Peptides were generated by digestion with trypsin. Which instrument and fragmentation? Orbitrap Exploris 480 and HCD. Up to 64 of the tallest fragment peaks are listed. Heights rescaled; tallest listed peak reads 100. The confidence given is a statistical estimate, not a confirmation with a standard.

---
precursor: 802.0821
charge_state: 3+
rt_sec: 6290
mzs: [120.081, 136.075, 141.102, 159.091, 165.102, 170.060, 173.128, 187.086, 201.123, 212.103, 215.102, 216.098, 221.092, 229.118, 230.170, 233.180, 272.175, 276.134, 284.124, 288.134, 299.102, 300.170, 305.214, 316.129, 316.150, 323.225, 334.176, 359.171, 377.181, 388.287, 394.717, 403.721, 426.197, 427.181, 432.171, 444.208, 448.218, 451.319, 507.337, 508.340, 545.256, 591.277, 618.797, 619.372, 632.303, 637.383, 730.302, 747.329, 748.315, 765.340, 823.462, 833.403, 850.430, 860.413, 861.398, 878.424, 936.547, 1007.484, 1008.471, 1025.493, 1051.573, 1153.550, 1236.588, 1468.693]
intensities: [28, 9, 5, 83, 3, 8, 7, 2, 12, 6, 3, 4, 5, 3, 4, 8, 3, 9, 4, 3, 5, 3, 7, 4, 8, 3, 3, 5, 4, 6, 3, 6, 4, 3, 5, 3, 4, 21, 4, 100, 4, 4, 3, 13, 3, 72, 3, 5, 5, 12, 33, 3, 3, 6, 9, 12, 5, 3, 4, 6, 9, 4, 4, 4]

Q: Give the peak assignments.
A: 508.34 = y2, 159.09 = imm W, 637.38 = y3, 823.46 = y4, 120.08 = imm F, 451.32 = y1, 619.37 = y3-H2O, 765.34 = b7, 878.42 = b8, 201.12 = int TV, 136.08 = imm Y, 1051.57 = y6, 276.13 = int FQ, 861.40 = b8-NH3, 316.15 = int TVD, 305.21 = whole tag, 173.13 = int TV-CO, 860.41 = b8-H2O, 1025.49 = b9, 403.72 = y4-NH3 2+, 936.55 = y5, 432.17 = int NTTD, 748.32 = b7-NH3, 221.09 = b2, 359.17 = int FQT-H2O, 747.33 = b7-H2O, 316.13 = int WE, 1153.55 = b10, 1236.59 = b11-H2O, 448.22 = b4, 1008.47 = b9-NH3, 216.10 = int NT, 1468.69 = b13, 377.18 = int FQT, 272.18 = int LW-CO, 850.43 = a8, 334.18 = b3, 300.17 = int LW, 288.13 = int WE-CO, 229.12 = int DI, 444.21 = int QTVD, 1007.48 = b9-H2O, 215.10 = int VD, 632.30 = b6-H2O

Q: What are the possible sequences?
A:
1. YGINTTDIFQTVDLWEGK[+304.2071] (prob. 0.99)

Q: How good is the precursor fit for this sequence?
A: -1.6 ppm, based on a calculated m/z of 802.0834.

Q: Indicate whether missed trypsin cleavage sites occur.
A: Zero missed sites.